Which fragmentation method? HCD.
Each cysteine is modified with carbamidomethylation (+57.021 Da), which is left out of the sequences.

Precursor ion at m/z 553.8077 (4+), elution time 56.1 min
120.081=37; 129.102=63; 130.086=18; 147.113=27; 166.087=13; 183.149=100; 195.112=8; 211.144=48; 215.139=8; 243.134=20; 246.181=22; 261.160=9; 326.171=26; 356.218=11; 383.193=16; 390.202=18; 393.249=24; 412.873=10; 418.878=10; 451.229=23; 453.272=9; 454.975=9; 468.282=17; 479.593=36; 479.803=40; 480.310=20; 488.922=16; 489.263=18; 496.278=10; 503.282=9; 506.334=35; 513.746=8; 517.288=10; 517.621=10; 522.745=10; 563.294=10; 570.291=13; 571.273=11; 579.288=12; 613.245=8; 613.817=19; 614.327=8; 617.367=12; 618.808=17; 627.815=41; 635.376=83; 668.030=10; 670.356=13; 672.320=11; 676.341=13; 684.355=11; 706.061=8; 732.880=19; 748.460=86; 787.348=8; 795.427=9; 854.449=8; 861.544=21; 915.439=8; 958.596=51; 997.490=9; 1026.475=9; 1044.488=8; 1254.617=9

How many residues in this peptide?
Peptide length = 19 residues.

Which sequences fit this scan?
PLN[+0.9840]GLKEEDKEPLIELFVK
How sure: secure, 99%
Competing matches: none in contention

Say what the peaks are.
{"immonium F": 120.081, "y1-18": 129.102, "y1-17": 130.086, "y1": 147.113, "a2": 183.149, "b2": 211.144, "internal-IE-28": 215.139, "internal-IE": 243.134, "y2": 246.181, "internal-LF": 261.160, "b3": 326.171, "internal-LIE": 356.218, "b4": 383.193, "internal-ELF": 390.202, "y3": 393.249, "b11(3+)": 418.878, "b12(3+)": 451.229, "internal-EPLI": 453.272, "a5": 468.282, "y8(2+)": 479.803, "b13(3+)": 488.922, "b5": 496.278, "y4": 506.334, "b10(2+)": 563.294, "y5-18": 617.367, "b11-18(2+)": 618.808, "b11(2+)": 627.815, "y5": 635.376, "y17(3+)": 668.030, "b12(2+)": 676.341, "b13(2+)": 732.880, "y6": 748.460, "y7": 861.544, "y8": 958.596, "b9": 997.490, "b11": 1254.617}